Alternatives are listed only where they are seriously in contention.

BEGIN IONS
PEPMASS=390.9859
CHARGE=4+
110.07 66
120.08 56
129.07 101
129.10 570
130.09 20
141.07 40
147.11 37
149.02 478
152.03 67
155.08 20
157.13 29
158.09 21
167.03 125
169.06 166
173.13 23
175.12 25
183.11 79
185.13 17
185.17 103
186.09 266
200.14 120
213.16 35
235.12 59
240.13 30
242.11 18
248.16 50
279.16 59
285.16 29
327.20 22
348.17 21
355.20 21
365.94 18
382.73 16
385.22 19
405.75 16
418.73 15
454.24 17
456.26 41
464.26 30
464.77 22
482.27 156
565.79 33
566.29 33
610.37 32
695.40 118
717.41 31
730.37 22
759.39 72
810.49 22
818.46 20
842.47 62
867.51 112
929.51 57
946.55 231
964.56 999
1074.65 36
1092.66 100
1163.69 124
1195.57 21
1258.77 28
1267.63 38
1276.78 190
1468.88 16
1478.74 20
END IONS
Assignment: GQVLAKPGSIKPHTK, probability 99%
Modified residues: none; Chemical formula: C70H121N21O19; Error: -0.2 ppm; Explained intensity: 68%; Backbone bonds with an ion: 12 of 14; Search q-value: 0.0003; Residues the ladder does not order: G1-Q2, S9-I10
Annotated peaks:
- y1+ +K, 147.11
- y2+ +T, 248.16
- y3+ +H, 385.22
- y4+ +P, 482.27
- y5+ +K, 610.37
- y7+ +SI, 810.49
- y7++, 405.75
- y8+ +G, 867.51
- y9+ +P, 964.56
- y10+ +K, 1092.66
- y11+ +A, 1163.69
- y12+ +L, 1276.78
- b2+ +GQ, 186.09
- b3+ +V, 285.16
- y1-H2O+, 129.10
- y1-NH3+, 130.09
- y4-H2O+, 464.26
- y9-H2O+, 946.55
- y10-H2O+, 1074.65
- y12-H2O+, 1258.77
- b2-NH3+, 169.06
- a2+, 158.09
- int(PG), 155.08
- int(LA-CO), 157.13
- int(LA), 185.13
- int(VL-CO), 185.17
- int(AK), 200.14
- int(VL), 213.16
- int(PH), 235.12
- int(PGS), 242.11
- int(PGSI), 355.20
- imm H, 110.07

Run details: Species of origin: Enterobacter cloacae. Recorded for this sample: strain: ATCC 23355; material: cell lysate; extract: streptavidin enrichment of click-labelled proteins. Cleaved with trypsin. The peptides were measured on Q Exactive Plus. Where isotope peaks gave a fragment's charge, it was converted to its singly charged m/z.